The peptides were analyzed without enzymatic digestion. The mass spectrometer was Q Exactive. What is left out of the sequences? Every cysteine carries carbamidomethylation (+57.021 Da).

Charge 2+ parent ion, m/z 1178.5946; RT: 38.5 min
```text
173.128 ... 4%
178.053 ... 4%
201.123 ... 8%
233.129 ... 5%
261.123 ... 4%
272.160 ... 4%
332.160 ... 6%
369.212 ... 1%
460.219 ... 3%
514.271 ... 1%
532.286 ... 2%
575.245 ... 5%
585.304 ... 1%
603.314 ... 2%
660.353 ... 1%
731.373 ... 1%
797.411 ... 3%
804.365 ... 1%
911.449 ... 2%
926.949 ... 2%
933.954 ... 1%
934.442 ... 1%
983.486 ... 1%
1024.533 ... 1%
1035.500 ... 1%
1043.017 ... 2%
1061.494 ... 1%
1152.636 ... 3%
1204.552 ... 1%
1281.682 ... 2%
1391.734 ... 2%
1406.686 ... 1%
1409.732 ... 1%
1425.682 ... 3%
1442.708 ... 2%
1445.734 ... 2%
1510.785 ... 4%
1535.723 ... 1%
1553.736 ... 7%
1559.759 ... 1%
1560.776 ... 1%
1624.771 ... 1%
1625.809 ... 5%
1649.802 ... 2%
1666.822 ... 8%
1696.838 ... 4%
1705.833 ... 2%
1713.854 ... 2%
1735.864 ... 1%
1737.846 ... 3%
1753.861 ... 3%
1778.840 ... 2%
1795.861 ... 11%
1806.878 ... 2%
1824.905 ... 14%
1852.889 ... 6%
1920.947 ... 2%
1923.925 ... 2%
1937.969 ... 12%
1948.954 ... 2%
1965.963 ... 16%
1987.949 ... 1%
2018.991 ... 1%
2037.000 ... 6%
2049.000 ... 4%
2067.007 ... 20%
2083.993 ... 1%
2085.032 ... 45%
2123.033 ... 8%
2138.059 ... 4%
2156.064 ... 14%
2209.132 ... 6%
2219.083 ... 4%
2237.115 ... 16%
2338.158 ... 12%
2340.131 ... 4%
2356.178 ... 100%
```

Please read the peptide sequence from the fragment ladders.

The precursor at m/z 1178.5946, charge 2+, has a neutral mass of 2355.175 Da.

y series, C-terminal residue first, counted from water plus a proton (19.018):
y 660.353: +641.335 = a gap, left open
y 797.411: +137.058 = H
y 911.449: +114.038 = N
y 1024.533: +113.084 = L/I
y 1152.636: +128.103 = K
y 1281.682: +129.046 = E
y 1409.732: +128.050 = Q
y 1510.785: +101.053 = T
y 1625.809: +115.024 = D
y 1753.861: +128.052 = Q
y 1987.949: +234.088 = tentatively A + Y, or F + S, order unknown
Last y -> MH+ (whole peptide): 368.23 = a gap, left open

Stepping through the b ions from the N-terminus, beginning from a proton (1.007):
b2 201.123: +200.116 = tentatively L/I + S, or T + V, order unknown
b3 272.160: +71.037 = A
b4 369.212: +97.052 = P
b5 532.286: +163.074 = Y
b6 603.314: +71.028 = A
b7 731.373: +128.059 = Q
b 1204.552: +473.179 = a gap, left open
b 1445.734: +241.182 = tentatively K + L/I, order unknown
b 1559.759: +114.025 = N
b 1696.838: +137.079 = H
b 1824.905: +128.067 = Q
Whole peptide (MH+, less water) minus the last b ion: 513.27 = a gap, left open

From these steps alone: [gap 200.116]APYAQDTQEKLNHQ[gap 513.27]. L is written for L/I.

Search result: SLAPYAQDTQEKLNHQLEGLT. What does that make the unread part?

SL weighs 200.116, for the gap of 200.116.
LEGLT weighs 513.280, for the gap of 513.27.
Whole peptide: calculated 2355.171 Da, measured 2355.175.

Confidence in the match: confident
Peak labels: {"2356.18": "precursor", "2085.03": "y18", "2067.01": "b18", "2237.12": "b20", "2156.06": "y19", "1824.91": "b16", "1937.97": "b17", "201.12": "b2", "2209.13": "a20", "332.16": "int. APY", "233.13": "int. PY-CO", "575.25": "int. PYAQD", "1625.81": "y14", "1696.84": "b15", "261.12": "int. PY", "1510.79": "y13", "2049.00": "b18-H2O", "2138.06": "y19-H2O", "272.16": "b3", "173.13": "a2", "2219.08": "b20-H2O", "460.22": "int. PYAQ", "797.41": "y7", "1753.86": "y15", "1152.64": "y10", "1920.95": "b17-NH3", "603.31": "b6", "1281.68": "y11", "1043.02": "y18++", "911.45": "y8", "1445.73": "b13", "532.29": "b5", "1806.88": "b16-H2O", "1391.73": "y12-H2O", "1987.95": "y17", "369.21": "b4", "660.35": "y6", "585.30": "b6-H2O", "731.37": "b7", "1024.53": "y9", "1735.86": "y15-H2O", "1409.73": "y12", "1559.76": "b14", "1204.55": "b11", "514.27": "b5-H2O"}